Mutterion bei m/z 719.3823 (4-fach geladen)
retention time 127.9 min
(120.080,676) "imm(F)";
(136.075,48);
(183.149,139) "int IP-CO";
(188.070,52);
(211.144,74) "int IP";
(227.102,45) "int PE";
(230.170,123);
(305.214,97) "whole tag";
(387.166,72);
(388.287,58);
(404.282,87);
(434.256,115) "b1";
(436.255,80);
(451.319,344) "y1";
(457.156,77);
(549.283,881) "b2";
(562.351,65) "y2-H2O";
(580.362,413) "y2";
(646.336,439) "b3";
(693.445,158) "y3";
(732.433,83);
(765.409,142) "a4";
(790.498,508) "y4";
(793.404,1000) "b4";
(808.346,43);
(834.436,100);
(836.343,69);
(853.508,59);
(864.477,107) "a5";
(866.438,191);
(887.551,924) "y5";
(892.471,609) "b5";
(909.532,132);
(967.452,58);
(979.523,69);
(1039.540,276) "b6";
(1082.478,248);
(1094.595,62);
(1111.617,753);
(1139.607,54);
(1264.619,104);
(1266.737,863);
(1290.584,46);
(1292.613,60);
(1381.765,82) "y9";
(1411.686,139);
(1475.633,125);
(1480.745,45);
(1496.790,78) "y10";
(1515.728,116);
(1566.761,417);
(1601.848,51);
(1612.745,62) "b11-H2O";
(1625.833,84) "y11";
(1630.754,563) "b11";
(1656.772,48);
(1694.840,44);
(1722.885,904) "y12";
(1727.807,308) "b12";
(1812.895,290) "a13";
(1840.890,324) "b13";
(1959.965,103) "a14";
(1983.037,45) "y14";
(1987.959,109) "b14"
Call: (tmtpro)-EDPFVFIPEDDPLFPPIEK(tmtpro) with a sodium ion in place of a proton (+21.982 Da); the site is not settled (strong, 90%)
Measured neutral mass: 2873.500 Da

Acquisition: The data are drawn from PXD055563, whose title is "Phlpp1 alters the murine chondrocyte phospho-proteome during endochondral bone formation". The sample was sourced from Mus musculus. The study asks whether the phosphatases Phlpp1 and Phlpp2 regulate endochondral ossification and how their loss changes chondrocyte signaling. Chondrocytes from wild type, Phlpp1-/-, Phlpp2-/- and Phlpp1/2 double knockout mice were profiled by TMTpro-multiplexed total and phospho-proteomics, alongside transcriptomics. The proteins had been digested by trypsin. Instrument | Orbitrap Fusion Lumos.